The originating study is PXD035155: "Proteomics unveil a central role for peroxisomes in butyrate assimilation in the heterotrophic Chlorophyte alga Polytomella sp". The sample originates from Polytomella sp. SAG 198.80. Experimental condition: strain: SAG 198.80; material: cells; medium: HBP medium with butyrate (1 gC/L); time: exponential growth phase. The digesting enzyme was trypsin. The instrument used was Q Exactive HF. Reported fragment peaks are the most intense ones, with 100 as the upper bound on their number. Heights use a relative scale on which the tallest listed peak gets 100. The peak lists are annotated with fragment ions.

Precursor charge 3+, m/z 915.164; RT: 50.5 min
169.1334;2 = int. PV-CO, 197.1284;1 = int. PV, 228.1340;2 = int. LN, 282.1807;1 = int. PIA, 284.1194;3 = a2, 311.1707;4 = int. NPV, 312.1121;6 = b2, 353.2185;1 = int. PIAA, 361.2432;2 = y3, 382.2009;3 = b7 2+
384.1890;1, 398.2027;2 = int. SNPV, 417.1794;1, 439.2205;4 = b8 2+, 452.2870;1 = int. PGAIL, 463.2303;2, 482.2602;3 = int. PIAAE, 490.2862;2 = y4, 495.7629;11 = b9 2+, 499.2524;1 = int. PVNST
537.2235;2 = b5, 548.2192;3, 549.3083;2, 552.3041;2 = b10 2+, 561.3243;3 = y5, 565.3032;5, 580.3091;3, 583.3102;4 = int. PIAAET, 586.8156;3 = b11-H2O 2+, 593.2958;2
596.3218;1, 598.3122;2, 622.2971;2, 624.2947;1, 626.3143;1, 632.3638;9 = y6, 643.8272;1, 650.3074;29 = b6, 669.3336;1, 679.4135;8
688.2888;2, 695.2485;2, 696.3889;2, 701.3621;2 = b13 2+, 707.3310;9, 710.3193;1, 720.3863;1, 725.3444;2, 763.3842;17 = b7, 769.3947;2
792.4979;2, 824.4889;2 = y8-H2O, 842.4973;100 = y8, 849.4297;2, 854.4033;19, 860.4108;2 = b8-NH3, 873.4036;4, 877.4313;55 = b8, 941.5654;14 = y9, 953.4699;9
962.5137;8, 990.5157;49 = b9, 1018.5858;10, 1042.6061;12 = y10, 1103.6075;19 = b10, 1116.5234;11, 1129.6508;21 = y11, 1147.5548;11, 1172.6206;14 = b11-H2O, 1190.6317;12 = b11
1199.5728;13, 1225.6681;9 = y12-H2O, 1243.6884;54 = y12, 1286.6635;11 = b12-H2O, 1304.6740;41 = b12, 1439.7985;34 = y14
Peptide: HC(pam)PGAILNIISNPVNSTVPIAAETLK 75%
Precursor neutral mass: 2742.470 Da